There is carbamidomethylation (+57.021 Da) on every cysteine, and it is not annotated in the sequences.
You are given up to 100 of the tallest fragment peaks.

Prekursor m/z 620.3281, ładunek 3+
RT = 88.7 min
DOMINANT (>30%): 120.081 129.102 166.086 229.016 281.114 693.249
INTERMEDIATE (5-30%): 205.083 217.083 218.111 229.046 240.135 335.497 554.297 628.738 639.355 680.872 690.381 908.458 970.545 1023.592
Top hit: KEVICQVLHLGTVTDF, 0.90
Theoretical neutral mass: 1857.9659 Da
Explained intensity: 53%
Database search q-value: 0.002
Protein match: OX-2 membrane glycoprotein (CD200, P41217)
Species: Homo sapiens
Order taken from the database: K1-L8, L10-G11, T12-T14
Assignments:
- imm(F), 120.081
- y1, 166.086
- y2, 281.114
- b11^2+, 639.355
- b12-H2O^2+, 680.872
- b8, 970.545
- b9^2+, 554.297
- b2-H2O, 240.135
- int. TD, 217.083

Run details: Taxonomy: Homo sapiens. The sample: material: frontal cortex; clinical group: Alzheimer's disease. Digest: Lys-N. Run on Orbitrap Eclipse, fragmented with HCD.